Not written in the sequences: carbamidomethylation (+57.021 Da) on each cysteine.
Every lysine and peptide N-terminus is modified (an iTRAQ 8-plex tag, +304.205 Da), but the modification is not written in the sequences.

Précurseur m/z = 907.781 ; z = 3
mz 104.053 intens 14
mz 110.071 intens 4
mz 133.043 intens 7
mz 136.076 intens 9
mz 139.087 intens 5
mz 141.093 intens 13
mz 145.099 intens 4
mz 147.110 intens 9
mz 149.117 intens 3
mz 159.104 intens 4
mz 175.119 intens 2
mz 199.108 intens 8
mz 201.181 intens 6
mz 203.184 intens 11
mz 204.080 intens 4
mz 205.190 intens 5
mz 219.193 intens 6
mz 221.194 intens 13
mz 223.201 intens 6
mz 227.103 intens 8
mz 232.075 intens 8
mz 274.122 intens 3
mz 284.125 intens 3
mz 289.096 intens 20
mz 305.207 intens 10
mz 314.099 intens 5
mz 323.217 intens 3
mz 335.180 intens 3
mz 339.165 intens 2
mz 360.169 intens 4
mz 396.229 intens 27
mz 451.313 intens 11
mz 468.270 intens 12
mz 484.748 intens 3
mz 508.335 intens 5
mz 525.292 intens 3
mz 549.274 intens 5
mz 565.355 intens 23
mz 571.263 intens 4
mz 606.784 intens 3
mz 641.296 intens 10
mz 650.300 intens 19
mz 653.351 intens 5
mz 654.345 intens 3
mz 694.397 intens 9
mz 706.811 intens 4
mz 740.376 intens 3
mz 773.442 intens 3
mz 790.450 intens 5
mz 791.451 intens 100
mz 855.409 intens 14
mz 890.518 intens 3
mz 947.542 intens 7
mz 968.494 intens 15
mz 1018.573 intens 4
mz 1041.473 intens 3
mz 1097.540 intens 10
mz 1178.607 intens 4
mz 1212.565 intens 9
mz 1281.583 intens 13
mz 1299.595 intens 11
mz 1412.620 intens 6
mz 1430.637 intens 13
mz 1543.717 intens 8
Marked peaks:
* 451.313 = y1
* 508.335 = y2
* 565.355 = y3
* 694.397 = y4
* 791.451 = y5
* 396.229 = y5²⁺
* 890.518 = y6
* 947.542 = y7
* 1018.573 = y8
* 1178.607 = y9
* 468.270 = b1
* 525.292 = b2
* 653.351 = b3
* 740.376 = b4
* 855.409 = b5
* 968.494 = b6
* 1097.540 = b7
* 1212.565 = b8
* 1299.595 = b9
* 1430.637 = b10
* 1543.717 = b11
* 773.442 = y5-H2O
* 1281.583 = b9-H2O
* 1412.620 = b10-H2O
* 199.108 = internal-PE-CO
* 204.080 = internal-CA-CO
* 227.103 = internal-PE
* 232.075 = internal-CA
* 274.122 = internal-IC
* 289.096 = internal-CAG
* 104.053 = M immonium
* 133.043 = C(cam) immonium
* 136.076 = Y immonium
Suggested sequence: YGQSDIEDSMICAGVPEGGK
Match probability: 99%
Modifications: only the fixed ones | Elemental formula: C101[13C]14H185N29[15N]2O40S2 | Theoretical neutral mass: 2720.3247 Da | Share of listed intensity explained: 69% | Backbone bonds with an ion: 19 of 19 | Cleavage: one end was not made by the enzyme | Order not shown by the fragments: none

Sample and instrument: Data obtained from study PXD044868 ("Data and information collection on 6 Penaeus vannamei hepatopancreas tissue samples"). Organism(s): Penaeus vannamei. Experimental condition: material: hepatopancreas; treatment: white spot syndrome virus infection; time: 12 h post infection. Digestion was done with trypsin. These spectra were measured on Q Exactive HF.